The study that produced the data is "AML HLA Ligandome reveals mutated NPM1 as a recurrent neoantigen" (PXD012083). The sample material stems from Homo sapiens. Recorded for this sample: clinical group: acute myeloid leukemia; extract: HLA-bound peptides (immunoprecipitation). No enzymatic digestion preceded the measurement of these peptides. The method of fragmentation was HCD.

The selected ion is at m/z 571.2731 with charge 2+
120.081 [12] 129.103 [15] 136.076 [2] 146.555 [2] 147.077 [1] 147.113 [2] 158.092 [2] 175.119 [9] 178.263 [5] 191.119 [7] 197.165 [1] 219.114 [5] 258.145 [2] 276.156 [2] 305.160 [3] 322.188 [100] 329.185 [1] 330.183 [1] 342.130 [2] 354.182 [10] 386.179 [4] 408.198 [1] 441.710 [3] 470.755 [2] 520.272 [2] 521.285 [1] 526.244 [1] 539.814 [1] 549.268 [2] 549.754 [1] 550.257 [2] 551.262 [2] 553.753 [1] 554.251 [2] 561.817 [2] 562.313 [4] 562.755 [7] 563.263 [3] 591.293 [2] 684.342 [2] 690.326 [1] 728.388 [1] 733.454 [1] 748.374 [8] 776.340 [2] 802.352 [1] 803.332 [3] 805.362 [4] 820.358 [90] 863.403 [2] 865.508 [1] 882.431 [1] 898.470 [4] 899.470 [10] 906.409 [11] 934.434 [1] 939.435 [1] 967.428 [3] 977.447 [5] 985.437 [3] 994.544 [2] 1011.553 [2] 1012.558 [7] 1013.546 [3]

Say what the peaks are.
120.081 -> imm. F | 158.092 -> y1-NH3 | 175.119 -> y1 | 191.119 -> a2 | 219.114 -> b2 | 305.160 -> y2-NH3 | 322.188 -> y2 | 354.182 -> y5²⁺ | 386.179 -> int(DRN) | 551.262 -> y4 | 562.755 -> precursor-NH3²⁺ | 591.293 -> b5 | 690.326 -> y5-NH3 | 802.352 -> b7-H2O | 803.332 -> b7-NH3 | 805.362 -> y6-NH3 | 820.358 -> b7 | 906.409 -> y7-NH3 | 939.435 -> a8 | 967.428 -> b8 | 977.447 -> y8-NH3

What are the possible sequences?
FATDRNDFR, 98%

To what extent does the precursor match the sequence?
Error +0.4 ppm vs. calculated m/z 571.2729.

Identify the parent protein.
Mitochondrial import receptor subunit TOM6 homolog (TOMM6, Q96B49), residues 34 to 42.